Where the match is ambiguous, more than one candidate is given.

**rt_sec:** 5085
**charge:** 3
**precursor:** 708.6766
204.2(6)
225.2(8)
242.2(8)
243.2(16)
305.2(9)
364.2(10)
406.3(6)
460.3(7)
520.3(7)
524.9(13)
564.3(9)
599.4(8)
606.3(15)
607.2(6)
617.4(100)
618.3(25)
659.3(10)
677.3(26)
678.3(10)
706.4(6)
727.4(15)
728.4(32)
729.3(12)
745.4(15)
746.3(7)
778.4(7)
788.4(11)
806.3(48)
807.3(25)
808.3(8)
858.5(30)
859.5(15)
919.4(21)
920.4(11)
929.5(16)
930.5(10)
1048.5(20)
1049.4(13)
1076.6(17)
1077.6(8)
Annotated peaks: 617.4 = y6, 806.3 = b7, 728.4 = y7-NH3, 858.5 = y8, 677.3 = b6, 618.3 = y6 M+1, 807.3 = b7 M+1, 919.4 = b8, 1048.5 = b9, 1076.6 = y10, 929.5 = y9, 243.2 = b2, 606.3 = b5, 859.5 = y8 M+1, 745.4 = y7, 727.4 = y7-H2O, 524.9 = b9++, 1049.4 = b9 M+1, 729.3 = y7-NH3 M+1, 920.4 = b8 M+1, 788.4 = b7-H2O, 930.5 = y9 M+1, 659.3 = b6-H2O, 678.3 = b6 M+1, 305.2 = y3, 1077.6 = y10 M+1, 225.2 = b2-H2O, 599.4 = y6-H2O, 778.4 = a7, 520.3 = y5, 746.3 = y7 M+1, 460.3 = b8++, 204.2 = y2, 607.2 = b5 M+1, 406.3 = y4
Likeliest peptide: [Acetyl]-VTTM[Oxidation]DAELEFAIQPNTTGK [90%]
Modifications: acetylation on the N-terminus and oxidation on M4 | Elemental formula: C91H146N22O34S | Monoisotopic mass: 2123.0093 Da | Precursor mass error: -0.6 ppm | Intensity explained: 94% | Cleavages seen: 14 of 18 | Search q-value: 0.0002 | Order not shown by the fragments: V1-T2, T3-D5, G18-K19

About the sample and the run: Organisms in this study: Homo sapiens and Mus musculus. Recorded for this sample: extract: in-gel tryptic digest. Enzyme: trypsin. Instrument: Orbitrap Fusion Lumos, HCD. Expect fragment mass errors of up to 0.5 m/z.